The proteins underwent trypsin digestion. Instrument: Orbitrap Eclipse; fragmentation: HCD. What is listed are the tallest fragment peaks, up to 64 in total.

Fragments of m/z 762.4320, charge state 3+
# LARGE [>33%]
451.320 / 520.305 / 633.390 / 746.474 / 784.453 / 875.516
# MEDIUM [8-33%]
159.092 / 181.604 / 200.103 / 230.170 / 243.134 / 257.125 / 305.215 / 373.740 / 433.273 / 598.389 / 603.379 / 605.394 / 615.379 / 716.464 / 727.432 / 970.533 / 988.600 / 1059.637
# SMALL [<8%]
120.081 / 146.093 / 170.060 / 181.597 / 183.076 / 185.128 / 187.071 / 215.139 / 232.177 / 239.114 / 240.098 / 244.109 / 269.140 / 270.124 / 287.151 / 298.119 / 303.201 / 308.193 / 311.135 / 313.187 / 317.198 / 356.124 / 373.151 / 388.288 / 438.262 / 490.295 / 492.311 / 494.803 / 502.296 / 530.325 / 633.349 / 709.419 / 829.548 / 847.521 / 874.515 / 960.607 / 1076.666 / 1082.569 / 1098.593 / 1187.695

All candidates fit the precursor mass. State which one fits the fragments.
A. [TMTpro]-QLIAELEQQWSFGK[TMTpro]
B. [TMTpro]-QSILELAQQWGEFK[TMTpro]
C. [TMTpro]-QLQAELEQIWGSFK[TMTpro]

B

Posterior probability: 0.99
Assignments:
- Imm-F, 120.081
- Imm-W, 159.092
- internal-LA, 185.128
- internal-GE, 187.071
- internal-AQ, 200.103
- internal-LE-CO, 215.139
- internal-LE, 243.134
- internal-WG, 244.109
- internal-QQ, 257.125
- whole tag, 305.215
- internal-LAQ, 313.187
- internal-WGE, 373.151
- b1, 433.273
- y1, 451.320
- a2, 492.311
- b2-H2O, 502.296
- b2, 520.305
- y2, 598.389
- a3, 605.394
- b3-H2O, 615.379
- b3, 633.390
- y3-H2O, 709.419
- y3, 727.432
- b4, 746.474
- y4, 784.453
- a5, 847.521
- b5, 875.516
- a6, 960.607
- y5, 970.533
- b6, 988.600
- b7, 1059.637
- y6, 1098.593
- b8, 1187.695